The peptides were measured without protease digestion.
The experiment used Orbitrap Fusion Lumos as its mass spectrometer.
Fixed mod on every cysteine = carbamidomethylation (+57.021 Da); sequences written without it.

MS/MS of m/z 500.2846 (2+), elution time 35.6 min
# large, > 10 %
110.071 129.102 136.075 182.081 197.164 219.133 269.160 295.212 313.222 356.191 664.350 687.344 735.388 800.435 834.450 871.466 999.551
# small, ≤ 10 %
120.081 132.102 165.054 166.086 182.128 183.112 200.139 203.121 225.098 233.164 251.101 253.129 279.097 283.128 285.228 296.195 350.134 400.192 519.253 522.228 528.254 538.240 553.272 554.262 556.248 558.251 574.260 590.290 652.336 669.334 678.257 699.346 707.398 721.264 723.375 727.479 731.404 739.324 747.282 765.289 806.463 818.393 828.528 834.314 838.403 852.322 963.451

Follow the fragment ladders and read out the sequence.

With m/z 500.2846 and charge 2+, the precursor has a neutral mass of 998.555 Da.

Series: y; read from: C-terminus; start: water plus a proton (19.018):
y1 132.102: +113.084 = L/I
y2 269.160: +137.058 = H
y3 356.191: +87.031 = S
y4 519.253: +163.062 = Y
y5 590.290: +71.037 = A
y6 687.344: +97.054 = P
y8 871.466: +184.122 = a gap (could be A + L/I, in either order)
Last y ion to whole peptide (MH+): 128.10 = K

The b-ion series, read from the N-terminus, with a start of 1.007 (one proton):
b2 200.139: +199.132 = a gap (could be A + K, in either order)
b3 313.222: +113.083 = L/I
b 731.404: +418.182 = a stretch that the mass alone does not identify
Last b -> MH+ - H2O (whole peptide): 250.15 = a gap (could be H + L/I, in either order)

Joining the ladders at b 200.139 and y 871.466: 71.04 = A

With a calculated mass of 998.555 Da, KAIPAYSHL is the matched peptide. The mass differences alone cannot distinguish L from I.

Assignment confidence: 99%
Matched peaks: {"687.34": "y6", "313.22": "b3", "136.08": "imm Y", "269.16": "y2", "999.55": "precursor", "110.07": "imm H", "295.21": "b3-H2O", "871.47": "y8", "356.19": "y3", "556.25": "int(PAYSH)", "669.33": "y6-H2O", "200.14": "b2", "519.25": "y4", "590.29": "y5", "132.10": "y1", "183.11": "b2-NH3", "285.23": "a3", "225.10": "int(SH)", "731.40": "b7", "296.20": "b3-NH3", "182.13": "b2-H2O", "251.10": "int(YS)"}